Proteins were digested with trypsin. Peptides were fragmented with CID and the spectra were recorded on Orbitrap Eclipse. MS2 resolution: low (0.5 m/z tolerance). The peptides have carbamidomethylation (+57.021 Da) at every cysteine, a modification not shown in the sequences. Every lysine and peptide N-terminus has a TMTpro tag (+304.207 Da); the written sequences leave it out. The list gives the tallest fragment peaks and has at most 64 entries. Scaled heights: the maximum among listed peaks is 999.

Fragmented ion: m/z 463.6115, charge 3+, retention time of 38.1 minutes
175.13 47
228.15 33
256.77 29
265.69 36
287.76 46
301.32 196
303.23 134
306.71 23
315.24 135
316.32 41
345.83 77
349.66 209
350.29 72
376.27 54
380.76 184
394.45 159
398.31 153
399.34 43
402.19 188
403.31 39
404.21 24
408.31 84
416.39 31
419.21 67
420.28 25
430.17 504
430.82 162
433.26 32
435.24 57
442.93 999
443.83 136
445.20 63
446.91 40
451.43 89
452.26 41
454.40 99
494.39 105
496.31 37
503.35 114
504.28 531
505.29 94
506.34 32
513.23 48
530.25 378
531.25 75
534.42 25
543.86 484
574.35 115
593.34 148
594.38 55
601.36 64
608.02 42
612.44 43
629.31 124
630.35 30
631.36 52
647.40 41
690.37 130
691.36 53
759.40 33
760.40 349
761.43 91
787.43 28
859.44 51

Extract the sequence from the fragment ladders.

The precursor is at m/z 463.6115, its charge is 3+, and its neutral mass is 1387.813 Da.

y series, read from the C-terminus, starting from water plus a proton (19.018):
y1 175.13: +156.11 = R
y2 303.23: +128.10 = Q
y3 402.19: +98.96 = V
y4 530.25: +128.06 = Q
y5 629.31: +99.06 = V
Last y -> MH+ (whole peptide): 759.51 = a gap, not read here

b ladder as read from the N-terminus, with a proton (1.007) as the base:
b2 503.35: +502.34 = tentatively P + T, or V + V, after taking off the terminal +304.21, order unknown
b3 574.35: +71.00 = A
b4 631.36: +57.01 = G
b5 760.40: +129.04 = E
b6 859.44: +99.04 = V

The steps fix <502.34>AGEVQVQR, where a mass stands for residues that they leave open.

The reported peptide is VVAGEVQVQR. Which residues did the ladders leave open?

(tmtpro)-VV accounts for the 502.34 gap (calc. 502.344).
Calculated mass 1387.811 Da; observed 1387.813 Da.

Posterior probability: 0.99
Fragment annotation:
ion	m/z
y_1	175.13
y_2	303.23
y_3	402.19
y_4	530.25
y_5	629.31
y_5 2+	315.24
y_7 2+	408.31
b_2	503.35
b_3	574.35
b_4	631.36
b_5	760.40
b_5 2+	380.76
b_6	859.44
b_6 2+	430.17
b_7 2+	494.39
b_8 2+	543.86
y_4-NH3	513.23
a_1	376.27
y_3 isotope	403.31
y_4 isotope	531.25
y_5 isotope	630.35
b_5 isotope	761.43